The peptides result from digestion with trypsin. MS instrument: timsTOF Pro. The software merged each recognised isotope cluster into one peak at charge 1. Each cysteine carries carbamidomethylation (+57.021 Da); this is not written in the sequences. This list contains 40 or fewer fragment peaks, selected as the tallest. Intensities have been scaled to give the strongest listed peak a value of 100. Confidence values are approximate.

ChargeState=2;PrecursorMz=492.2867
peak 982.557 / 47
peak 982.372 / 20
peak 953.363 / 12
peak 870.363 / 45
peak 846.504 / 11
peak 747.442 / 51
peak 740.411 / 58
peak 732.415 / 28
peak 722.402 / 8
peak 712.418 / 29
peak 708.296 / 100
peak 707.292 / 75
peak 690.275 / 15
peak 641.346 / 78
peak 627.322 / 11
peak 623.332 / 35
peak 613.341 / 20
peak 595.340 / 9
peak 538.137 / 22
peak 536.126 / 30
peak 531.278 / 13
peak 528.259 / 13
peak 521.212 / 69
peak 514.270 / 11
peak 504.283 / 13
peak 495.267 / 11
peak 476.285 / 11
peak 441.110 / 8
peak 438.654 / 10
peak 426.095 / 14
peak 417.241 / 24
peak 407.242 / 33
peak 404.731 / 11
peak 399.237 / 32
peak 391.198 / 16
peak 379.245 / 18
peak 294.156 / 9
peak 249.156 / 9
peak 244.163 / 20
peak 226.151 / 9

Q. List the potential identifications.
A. HVGISFVPK, 0.99

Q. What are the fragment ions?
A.
mz,ion
244.163,y2
294.156,b3
379.245,a4
407.242,b4
623.332,b6-H2O
641.346,b6
712.418,a7
722.402,b7-H2O
740.411,b7
747.442,y7
846.504,y8

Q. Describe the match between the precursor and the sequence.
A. Compared with the calculated m/z (492.2873), the error amounts to -1.2 ppm.